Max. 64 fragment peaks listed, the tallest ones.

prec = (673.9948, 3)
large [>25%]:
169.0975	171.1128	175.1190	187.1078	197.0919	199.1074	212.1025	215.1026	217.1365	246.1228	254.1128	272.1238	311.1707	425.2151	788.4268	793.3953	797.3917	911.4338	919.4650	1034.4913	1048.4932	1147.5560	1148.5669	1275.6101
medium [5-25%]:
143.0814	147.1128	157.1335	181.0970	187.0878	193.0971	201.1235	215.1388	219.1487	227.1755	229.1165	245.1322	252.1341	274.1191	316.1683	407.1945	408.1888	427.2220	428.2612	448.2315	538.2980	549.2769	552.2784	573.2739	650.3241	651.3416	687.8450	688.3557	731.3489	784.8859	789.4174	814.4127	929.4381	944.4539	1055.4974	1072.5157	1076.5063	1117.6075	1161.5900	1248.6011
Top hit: [+42.0106]-TAGYPNVNIHNFTTSWR (high, 85%)
Chemical formula: C91H130N26O27 | Monoisotopic mass: 2018.9599 Da | Explained intensity: 50% | Bond coverage: 12 of 16 | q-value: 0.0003 | Protein: Spectrin beta chain, non-erythrocytic 1 (Sptbn1, Q62261) | Protein's organism: Mus musculus | Observed mass: 2018.963 Da
Peak labels: 175.1190 is y1, 187.1078 is a2, 197.0919 is b2-H2O, 212.1025 is internal PN, 215.1026 is b2, 246.1228 is internal SW-CO, 254.1128 is b3-H2O, 272.1238 is b3, 274.1191 is internal SW, 311.1707 is internal PNV, 425.2151 is internal PNVN, 448.2315 is y3, 538.2980 is internal PNVNI, 549.2769 is y4, 650.3241 is y5, 687.8450 is y11²⁺, 784.8859 is y13-NH3²⁺, 793.3953 is y13²⁺, 797.3917 is y6, 911.4338 is y7, 1048.4932 is y8, 1275.6101 is y10

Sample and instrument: The biological material was derived from Mus musculus. Experimental condition: material: whole brain lysate immunoprecipitate; treatment: anti-Gαo IP, GDP; dose: 100 µM nucleotide; extract: gel plug in-gel tryptic digest. Protein digestion was performed with trypsin. Acquisition was done on Q Exactive Plus.